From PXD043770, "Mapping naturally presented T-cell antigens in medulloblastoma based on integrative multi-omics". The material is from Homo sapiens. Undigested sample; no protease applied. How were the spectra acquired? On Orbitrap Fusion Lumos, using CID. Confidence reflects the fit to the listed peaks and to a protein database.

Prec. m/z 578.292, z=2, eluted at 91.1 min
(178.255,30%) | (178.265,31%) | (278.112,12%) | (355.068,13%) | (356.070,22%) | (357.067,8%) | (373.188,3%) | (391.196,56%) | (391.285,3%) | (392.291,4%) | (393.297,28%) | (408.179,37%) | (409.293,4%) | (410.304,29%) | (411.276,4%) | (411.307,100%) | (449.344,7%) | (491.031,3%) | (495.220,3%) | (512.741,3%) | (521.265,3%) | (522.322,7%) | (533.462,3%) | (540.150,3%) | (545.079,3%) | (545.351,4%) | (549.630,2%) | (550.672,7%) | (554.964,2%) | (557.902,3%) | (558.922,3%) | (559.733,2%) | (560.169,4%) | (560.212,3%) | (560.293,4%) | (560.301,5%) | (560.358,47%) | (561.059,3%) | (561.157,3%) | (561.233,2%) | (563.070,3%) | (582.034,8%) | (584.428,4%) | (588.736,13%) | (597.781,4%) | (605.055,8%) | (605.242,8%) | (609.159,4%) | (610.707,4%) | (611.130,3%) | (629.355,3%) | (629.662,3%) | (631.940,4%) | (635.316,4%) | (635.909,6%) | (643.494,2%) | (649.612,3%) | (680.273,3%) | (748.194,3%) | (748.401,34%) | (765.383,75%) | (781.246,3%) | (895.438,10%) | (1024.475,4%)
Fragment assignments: 408.179 [y3]; 521.265 [y4]; 765.383 [y6]; 278.112 [b2]; 391.196 [b3]; 635.316 [b5]; 748.401 [b6]; 895.438 [b7]; 1024.475 [b8]; 373.188 [b3-H2O]
Sequences that fit:
* NYLPFIM(+15.99)EL - 0.99
PTMs: oxidation on M7 | Calculated mass: 1154.5682 Da | Bond coverage: 6 of 8 | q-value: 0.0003 | Organism: Homo sapiens | Precursor neutral mass: 1154.569 Da | Stretches of unproven order: N1-Y2, P4-F5